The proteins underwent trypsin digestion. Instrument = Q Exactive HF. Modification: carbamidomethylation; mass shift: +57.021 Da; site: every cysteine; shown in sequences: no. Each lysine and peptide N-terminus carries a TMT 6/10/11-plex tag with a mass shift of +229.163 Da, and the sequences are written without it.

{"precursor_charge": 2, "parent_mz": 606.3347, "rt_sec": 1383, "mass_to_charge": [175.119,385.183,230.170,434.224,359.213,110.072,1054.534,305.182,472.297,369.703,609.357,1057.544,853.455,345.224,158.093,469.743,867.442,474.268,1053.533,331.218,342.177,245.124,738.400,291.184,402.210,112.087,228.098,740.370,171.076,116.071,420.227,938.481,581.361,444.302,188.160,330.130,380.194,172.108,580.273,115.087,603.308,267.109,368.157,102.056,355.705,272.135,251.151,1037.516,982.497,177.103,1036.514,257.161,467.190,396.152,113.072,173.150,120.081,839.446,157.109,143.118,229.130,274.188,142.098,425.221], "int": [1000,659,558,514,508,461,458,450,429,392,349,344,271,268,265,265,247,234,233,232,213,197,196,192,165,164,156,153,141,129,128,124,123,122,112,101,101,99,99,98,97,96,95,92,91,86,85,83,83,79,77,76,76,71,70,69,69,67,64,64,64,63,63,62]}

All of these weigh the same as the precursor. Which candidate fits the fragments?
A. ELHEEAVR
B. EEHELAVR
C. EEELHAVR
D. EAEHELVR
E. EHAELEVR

Answer A: ELHEEAVR.

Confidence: 99%
Explained peaks: 175.119 (y1), 274.188 (y2), 345.224 (y3), 474.268 (y4), 603.308 (y5), 740.370 (y6), 853.455 (y7), 359.213 (b1), 472.297 (b2), 609.357 (b3), 738.400 (b4), 369.703 (b4²⁺), 867.442 (b5), 434.224 (b5²⁺), 938.481 (b6), 469.743 (b6²⁺), 157.109 (y1-H2O), 158.093 (y1-NH3), 257.161 (y2-NH3), 425.221 (b5-H2O²⁺), 331.218 (a1), 444.302 (a2), 581.361 (a3), 839.446 (a5), 251.151 (int. LH), 267.109 (int. HE), 330.130 (int. EEA), 380.194 (int. LHE), 396.152 (int. HEE), 467.190 (int. HEEA), 102.056 (imm. E), 110.072 (imm. H), 112.087 (imm. R-NH3), 230.170 (intact tag)